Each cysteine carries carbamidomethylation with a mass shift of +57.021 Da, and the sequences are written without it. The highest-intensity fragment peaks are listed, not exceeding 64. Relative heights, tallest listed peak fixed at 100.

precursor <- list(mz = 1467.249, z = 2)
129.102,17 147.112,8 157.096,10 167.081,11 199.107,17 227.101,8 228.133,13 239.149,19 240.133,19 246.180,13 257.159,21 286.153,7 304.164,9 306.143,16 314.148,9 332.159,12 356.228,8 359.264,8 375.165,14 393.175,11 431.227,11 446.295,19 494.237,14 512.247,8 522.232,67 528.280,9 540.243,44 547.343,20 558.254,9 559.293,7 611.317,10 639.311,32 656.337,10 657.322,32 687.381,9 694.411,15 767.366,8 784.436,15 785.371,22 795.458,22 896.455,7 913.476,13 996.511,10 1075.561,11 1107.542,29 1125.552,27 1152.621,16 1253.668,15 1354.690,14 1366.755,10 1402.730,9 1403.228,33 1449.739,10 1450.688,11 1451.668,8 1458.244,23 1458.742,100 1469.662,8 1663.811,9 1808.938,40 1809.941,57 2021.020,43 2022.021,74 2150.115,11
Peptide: EPPSFVQKPDPMDVLTGSNVTFTSIVK
Match probability: 0.99
Modifications: none | Formula: C132H209N31O42S | Matched intensity: 71% | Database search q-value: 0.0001 | Protein match: Titin (Ttn, A2ASS6) | Residues: 8661-8687 | Protein's organism: Mus musculus | Order not shown by the fragments: P3-F5, Q7-K8, P9-D10, P11-V14, G17-V20
Fragment ions: 1458.74 [precursor-NH3++], 2022.02 [y19 isotope], 1809.94 [y17 isotope], 540.24 [b5-H2O], 2021.02 [y19], 1808.94 [y17], 639.31 [b6-H2O], 657.32 [b6], 1107.54 [b10-H2O], 1125.55 [b10], 1458.24 [precursor-H2O++], 795.46 [y7], 257.16 [int QK], 547.34 [y5], 446.30 [y4], 199.11 [a2], 129.10 [y1-H2O], 306.14 [b3-H2O], 1152.62 [y11], 694.41 [y6], 1253.67 [y12], 246.18 [y2], 228.13 [int VQ], 913.48 [b8], 332.16 [int PSF], 393.18 [b4-H2O], 431.23 [int PSFV], 1366.76 [y13], 656.34 [int PPSFVQ], 1663.81 [b15-NH3], 528.28 [int PPSFV], 558.25 [b5], 314.15 [int PSF-H2O], 687.38 [int PSFVQK], 1402.73 [y26++], 767.37 [b7-H2O], 359.26 [y3], 227.10 [b2], 147.11 [y1], 356.23 [int VQK], 896.46 [b8-NH3]

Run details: Derived from Mus musculus. Sample details: strain: C57BL/6J; material: quadriceps muscle; extract: multiplexed kinase inhibitor bead enrichment. Cleaved with trypsin. The peptide ions were fragmented by HCD; the mass spectrometer was Q Exactive HF.